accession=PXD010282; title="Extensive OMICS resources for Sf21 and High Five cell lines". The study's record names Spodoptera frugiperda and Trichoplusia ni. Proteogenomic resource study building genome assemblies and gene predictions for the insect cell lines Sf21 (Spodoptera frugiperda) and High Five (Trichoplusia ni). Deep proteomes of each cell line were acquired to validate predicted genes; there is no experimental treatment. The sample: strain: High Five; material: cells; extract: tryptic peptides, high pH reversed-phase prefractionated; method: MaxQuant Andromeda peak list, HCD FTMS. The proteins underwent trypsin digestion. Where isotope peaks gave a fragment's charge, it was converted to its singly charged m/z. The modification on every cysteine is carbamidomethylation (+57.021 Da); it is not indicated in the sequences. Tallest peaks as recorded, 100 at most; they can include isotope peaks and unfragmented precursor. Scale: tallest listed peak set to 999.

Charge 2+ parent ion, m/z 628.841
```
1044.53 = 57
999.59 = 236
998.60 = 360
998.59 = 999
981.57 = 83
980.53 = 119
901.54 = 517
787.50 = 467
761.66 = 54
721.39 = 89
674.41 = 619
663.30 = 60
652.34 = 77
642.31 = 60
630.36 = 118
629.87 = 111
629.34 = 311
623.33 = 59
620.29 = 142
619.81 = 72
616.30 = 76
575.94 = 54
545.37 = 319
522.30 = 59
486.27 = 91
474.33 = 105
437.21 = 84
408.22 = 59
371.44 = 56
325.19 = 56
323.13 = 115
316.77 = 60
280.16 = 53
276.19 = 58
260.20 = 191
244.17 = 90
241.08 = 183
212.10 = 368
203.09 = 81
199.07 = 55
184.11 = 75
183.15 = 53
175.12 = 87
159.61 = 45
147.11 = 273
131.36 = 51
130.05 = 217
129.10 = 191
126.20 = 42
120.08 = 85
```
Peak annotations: y1 +K at 147.11, y2 +L at 260.20, y4 +TI at 474.33, y5 +A at 545.37, y6 +E at 674.41, y7 +I at 787.50, y8 +N at 901.54, y9 +P at 998.59, b1 +(ac)-S at 130.05, y1-H2O at 129.10, y9-NH3 at 981.57, b2-H2O at 241.08, int PN-CO at 184.11, int PN at 212.10, int PNI at 325.19, y9 isotope at 999.59
Top candidate: (ac)-SEPNIEATILK
Chance of being right: 99%
PTMs: acetylation on the N-terminus; Calculated mass: 1255.6660 Da; Bond coverage: 9 of 10; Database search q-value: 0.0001; Protein match: Protein UXT homolog (LOC113498754, A0A7E5W262); Position in protein: 2-12; Protein's organism: Trichoplusia ni; Observed mass: 1255.667 Da; Order not shown by the fragments: T8-I9